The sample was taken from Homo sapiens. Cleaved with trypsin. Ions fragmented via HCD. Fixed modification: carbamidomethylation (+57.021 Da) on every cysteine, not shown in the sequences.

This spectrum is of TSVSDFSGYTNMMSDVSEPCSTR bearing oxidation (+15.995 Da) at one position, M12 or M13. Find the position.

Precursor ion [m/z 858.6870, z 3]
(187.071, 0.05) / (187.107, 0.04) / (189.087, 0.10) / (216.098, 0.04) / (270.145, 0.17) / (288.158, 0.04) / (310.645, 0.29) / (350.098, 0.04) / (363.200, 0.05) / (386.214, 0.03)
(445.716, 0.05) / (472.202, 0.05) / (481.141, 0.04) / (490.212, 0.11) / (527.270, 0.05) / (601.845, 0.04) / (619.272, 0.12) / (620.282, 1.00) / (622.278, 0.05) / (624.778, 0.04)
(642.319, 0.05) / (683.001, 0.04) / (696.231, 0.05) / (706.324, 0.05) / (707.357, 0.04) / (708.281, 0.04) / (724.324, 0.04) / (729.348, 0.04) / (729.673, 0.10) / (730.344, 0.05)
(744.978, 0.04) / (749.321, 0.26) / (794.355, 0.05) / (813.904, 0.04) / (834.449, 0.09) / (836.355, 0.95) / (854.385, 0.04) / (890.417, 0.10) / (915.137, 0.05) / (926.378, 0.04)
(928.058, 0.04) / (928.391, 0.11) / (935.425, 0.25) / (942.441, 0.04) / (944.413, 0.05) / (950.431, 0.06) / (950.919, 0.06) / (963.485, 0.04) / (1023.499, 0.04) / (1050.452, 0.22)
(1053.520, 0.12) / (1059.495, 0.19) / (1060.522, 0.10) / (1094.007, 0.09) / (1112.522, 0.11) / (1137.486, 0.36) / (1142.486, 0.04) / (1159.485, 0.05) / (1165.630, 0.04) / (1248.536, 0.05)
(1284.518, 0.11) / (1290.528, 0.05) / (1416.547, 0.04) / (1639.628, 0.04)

Looking at y11 at 1284.518 and b12 at 1290.528, the match is with M13, not with M12. Position of the modification: M13. Written out: TSVSDFSGYTNMM[+15.9949]SDVSEPCSTR.

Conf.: 99%
Explained peaks:
363.200  y3
620.282  y5
310.645  y5++
749.321  y6
836.355  y7
935.425  y8
1050.452  y9
1137.486  y10
1284.518  y11
708.281  y12++
189.087  b2
288.158  b3
490.212  b5
724.324  b7
1159.485  b11
1290.528  b12
1639.628  b15
270.145  b3-H2O
472.202  b5-H2O
619.272  b6-H2O
926.378  b9-H2O
187.107  internal-SV
216.098  internal-TN
481.141  internal-MM[+15.9949]SD